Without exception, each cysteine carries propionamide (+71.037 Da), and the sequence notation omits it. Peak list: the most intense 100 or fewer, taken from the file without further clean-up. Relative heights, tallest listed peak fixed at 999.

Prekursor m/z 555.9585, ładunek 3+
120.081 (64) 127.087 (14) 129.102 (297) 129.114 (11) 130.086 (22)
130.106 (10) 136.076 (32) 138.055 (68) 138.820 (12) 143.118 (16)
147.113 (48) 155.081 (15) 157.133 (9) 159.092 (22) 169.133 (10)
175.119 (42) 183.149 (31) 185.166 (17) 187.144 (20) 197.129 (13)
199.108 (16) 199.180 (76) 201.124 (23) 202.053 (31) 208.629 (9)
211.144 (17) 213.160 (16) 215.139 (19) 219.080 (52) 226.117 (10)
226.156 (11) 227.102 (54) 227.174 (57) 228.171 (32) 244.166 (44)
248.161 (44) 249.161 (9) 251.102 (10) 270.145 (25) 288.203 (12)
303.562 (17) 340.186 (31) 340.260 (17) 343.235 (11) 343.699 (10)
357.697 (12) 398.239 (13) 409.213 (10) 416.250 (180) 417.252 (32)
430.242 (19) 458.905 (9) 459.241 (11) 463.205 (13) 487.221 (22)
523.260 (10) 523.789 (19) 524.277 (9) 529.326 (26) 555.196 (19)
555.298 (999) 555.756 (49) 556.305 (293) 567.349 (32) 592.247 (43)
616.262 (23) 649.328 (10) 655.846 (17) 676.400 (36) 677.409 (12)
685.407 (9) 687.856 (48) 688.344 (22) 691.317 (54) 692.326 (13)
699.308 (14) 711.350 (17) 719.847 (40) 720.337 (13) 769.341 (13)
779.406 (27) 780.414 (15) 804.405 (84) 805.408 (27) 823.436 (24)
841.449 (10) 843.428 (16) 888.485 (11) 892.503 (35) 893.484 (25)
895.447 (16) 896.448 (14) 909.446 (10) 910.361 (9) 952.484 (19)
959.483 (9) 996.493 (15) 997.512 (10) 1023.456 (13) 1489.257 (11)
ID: KVPELM[Oxidation]EM[Oxidation]FLPATK
Estimated confidence: 99%
Modifications: oxidation on M6 and oxidation on M8 | Chemical formula: C75H124N16O22S2 | Calculated monoisotopic mass: 1664.8518 Da | Precursor error: +1.2 ppm | Bond coverage: 9 of 13 | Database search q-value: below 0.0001 | Measured neutral mass: 1664.854 Da
Peaks accounted for:
ion	m/z
Imm-F	120.081
y1-H2O	129.102
y1-NH3	130.086
y1-H2O isotope	130.106
y1	147.113
y4^2+	208.629
b2-NH3	211.144
b2	228.171
y2	248.161
y2 isotope	249.161
PAT internal	270.145
PEL internal	340.186
b6^2+	357.697
y4-H2O	398.239
y4	416.250
y4 isotope	417.252
b8-NH3^2+	487.221
y5	529.326
b5	567.349
PELM[Oxidation]E internal	616.262
y6	676.400
y6 isotope	677.409
y12-CH4SO^2+	687.856
y12^2+	719.847
y7	823.436
b7	843.428
y8-CH4SO	888.485
y8	952.484

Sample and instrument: The sample was sourced from Bos taurus. Recorded for this sample: strain: German Holstein; material: kidney cortex and medulla; medium: total mixed ration, 15% crude protein. The protease used was trypsin. The instrument in this experiment was Q Exactive HF.